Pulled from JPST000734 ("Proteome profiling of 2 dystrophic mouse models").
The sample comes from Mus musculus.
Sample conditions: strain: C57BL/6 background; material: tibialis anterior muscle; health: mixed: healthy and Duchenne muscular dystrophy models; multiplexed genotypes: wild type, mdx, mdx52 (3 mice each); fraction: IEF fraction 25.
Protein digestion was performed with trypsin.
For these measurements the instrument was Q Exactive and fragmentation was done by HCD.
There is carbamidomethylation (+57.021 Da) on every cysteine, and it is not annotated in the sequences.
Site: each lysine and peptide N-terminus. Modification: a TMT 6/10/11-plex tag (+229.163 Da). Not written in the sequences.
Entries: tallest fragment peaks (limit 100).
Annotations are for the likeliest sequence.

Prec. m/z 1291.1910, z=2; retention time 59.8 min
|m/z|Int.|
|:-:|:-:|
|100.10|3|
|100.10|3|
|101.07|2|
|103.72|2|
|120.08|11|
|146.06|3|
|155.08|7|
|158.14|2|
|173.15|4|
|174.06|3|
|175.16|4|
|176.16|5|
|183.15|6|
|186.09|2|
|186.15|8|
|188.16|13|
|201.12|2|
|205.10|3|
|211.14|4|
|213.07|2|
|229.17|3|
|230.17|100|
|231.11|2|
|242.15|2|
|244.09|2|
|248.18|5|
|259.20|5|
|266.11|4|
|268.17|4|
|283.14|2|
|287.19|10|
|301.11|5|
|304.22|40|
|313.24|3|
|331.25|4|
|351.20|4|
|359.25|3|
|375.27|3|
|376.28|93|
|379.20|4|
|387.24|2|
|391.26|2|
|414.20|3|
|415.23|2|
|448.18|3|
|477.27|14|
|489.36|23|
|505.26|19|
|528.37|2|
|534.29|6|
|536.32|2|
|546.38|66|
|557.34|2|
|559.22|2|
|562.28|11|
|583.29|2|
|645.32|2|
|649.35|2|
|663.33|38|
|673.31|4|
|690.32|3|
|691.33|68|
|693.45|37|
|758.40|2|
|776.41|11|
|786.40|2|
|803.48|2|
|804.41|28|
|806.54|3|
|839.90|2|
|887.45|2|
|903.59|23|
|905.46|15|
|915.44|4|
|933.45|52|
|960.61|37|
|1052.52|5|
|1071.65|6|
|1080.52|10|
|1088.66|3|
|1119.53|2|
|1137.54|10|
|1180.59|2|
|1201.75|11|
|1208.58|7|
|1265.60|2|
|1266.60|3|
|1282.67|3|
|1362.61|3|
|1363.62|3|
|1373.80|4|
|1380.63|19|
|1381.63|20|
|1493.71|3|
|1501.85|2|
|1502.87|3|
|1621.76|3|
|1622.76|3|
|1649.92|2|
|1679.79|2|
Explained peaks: 101.07 = Imm-Q, 120.08 = Imm-F, 155.08 = internal GP, 183.15 = internal PL-CO, 186.09 = internal QG, 205.10 = internal FG, 211.14 = internal PL, 230.17 = whole tag, 242.15 = internal LQ, 244.09 = internal AGD, 259.20 = a1, 268.17 = internal GPL, 283.14 = internal QGP, 287.19 = b1, 301.11 = internal GAGD, 359.25 = y1-NH3, 376.28 = y1, 414.20 = internal GDLQ, 415.23 = internal GPLF, 477.27 = a2, 489.36 = y2, 505.26 = b2, 528.37 = y3-H2O, 534.29 = a3, 546.38 = y3, 562.28 = b3, 663.33 = a4, 673.31 = b4-H2O, 691.33 = b4, 693.45 = y4, 776.41 = a5, 786.40 = b5-H2O, 804.41 = b5, 903.59 = y6, 905.46 = a6, 915.44 = b6-H2O, 933.45 = b6, 960.61 = y7, 1052.52 = a7, 1071.65 = y8-NH3, 1080.52 = b7, 1088.66 = y8, 1119.53 = b8-H2O, 1137.54 = b8, 1180.59 = a9, 1201.75 = y9, 1208.58 = b9, 1265.60 = b10, 1282.67 = prec-NH3^2+, 1362.61 = b11-H2O, 1363.62 = b11-H2O 13C, 1373.80 = y11, 1380.63 = b11, 1381.63 = b11 13C, 1493.71 = b12, 1501.85 = y13, 1621.76 = b13, 1622.76 = b13 13C
Suggested sequence: GW(diox)GELEFGAGDLQGPLFGLK - strong, 90%
Mods: dioxidation on W2; Chemical formula: C114[13C]8H183N25[15N]2O34; Precursor error: +1.7 ppm; Matched intensity: 83%; Cleavages seen: 18 of 19; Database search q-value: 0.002; Taxon: Mus musculus; Neutral mass: 2580.367 Da; Order not fixed by the main ion series: P15-L16